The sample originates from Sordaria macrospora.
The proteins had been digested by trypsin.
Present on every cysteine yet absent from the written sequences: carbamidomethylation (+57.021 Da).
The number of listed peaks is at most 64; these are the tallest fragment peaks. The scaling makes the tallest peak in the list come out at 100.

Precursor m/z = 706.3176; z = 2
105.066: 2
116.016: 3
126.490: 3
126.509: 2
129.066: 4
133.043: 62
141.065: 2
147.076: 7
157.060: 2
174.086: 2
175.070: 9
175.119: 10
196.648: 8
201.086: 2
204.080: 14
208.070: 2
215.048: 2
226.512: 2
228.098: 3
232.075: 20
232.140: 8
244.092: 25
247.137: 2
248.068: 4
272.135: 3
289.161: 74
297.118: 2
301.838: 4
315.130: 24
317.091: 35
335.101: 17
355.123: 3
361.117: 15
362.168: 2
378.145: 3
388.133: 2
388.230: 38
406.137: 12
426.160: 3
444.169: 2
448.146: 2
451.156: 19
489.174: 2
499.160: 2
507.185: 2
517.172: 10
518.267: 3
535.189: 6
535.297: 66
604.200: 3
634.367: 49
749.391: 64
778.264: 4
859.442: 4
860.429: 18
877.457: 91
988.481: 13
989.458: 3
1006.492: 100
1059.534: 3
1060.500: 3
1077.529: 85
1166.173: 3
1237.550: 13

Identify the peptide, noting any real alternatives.
SSCAEQDVFVGGR (almost certain)

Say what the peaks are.
175.119 (y1), 232.140 (y2), 289.161 (y3), 388.230 (y4), 535.297 (y5), 634.367 (y6), 749.391 (y7), 877.457 (y8), 1006.492 (y9), 1077.529 (y10), 1237.550 (y11), 175.070 (b2), 335.101 (b3), 406.137 (b4), 778.264 (b7), 272.135 (y3-NH3), 518.267 (y5-NH3), 859.442 (y8-H2O), 860.429 (y8-NH3), 988.481 (y9-H2O), 989.458 (y9-NH3), 1060.500 (y10-NH3), 157.060 (b2-H2O), 317.091 (b3-H2O), 517.172 (b5-H2O), 147.076 (a2), 378.145 (a4), 201.086 (int AE), 204.080 (int CA-CO), 232.075 (int CA), 244.092 (int QD), 248.068 (int SC), 361.117 (int CAE), 362.168 (int DVF), 444.169 (int AEQD), 448.146 (int SCAE), 489.174 (int CAEQ), 133.043 (immonium C(cam))

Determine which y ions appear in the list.
y1, y2, y3, y4, y5, y6, y7, y8, y9, y10 and y11.

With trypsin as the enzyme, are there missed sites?
It has none.

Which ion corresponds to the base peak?
That peak, m/z 1006.492, is y9: the last 9 residues (EQDVFVGGR), charge 1+.